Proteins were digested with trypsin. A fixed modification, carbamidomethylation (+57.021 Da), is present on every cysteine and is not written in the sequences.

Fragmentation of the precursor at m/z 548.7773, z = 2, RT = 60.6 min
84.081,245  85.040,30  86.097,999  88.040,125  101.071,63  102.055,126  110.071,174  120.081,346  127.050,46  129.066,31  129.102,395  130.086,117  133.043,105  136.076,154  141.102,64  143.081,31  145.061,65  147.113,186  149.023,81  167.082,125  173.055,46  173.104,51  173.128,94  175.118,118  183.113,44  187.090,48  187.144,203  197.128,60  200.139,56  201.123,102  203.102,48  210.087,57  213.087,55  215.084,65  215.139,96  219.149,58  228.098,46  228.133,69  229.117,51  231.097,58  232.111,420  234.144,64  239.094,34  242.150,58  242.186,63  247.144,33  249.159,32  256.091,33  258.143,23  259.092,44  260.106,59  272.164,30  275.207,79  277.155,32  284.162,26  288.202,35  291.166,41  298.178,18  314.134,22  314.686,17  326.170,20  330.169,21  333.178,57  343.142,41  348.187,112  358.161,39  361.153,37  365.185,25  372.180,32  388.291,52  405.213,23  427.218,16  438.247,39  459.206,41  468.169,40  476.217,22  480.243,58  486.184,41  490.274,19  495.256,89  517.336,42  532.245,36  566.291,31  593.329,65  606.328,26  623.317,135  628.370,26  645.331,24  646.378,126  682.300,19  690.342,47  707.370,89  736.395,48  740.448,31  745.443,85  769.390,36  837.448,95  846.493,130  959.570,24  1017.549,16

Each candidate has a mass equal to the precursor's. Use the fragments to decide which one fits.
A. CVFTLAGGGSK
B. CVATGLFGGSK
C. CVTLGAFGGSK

Final answer: C, CVTLGAFGGSK.

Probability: 0.99
Matched peaks: 84.081 (immonium K-17) | 86.097 (immonium L/I) | 120.081 (immonium F) | 129.102 (y1-18) | 130.086 (y1-17) | 133.043 (a1) | 147.113 (y1) | 232.111 (a2) | 234.144 (y2) | 242.150 (int. LGA) | 260.106 (b2) | 291.166 (y3) | 343.142 (b3-18) | 348.187 (y4) | 361.153 (b3) | 495.256 (y5) | 566.291 (y6) | 623.317 (y7) | 736.395 (y8) | 837.448 (y9)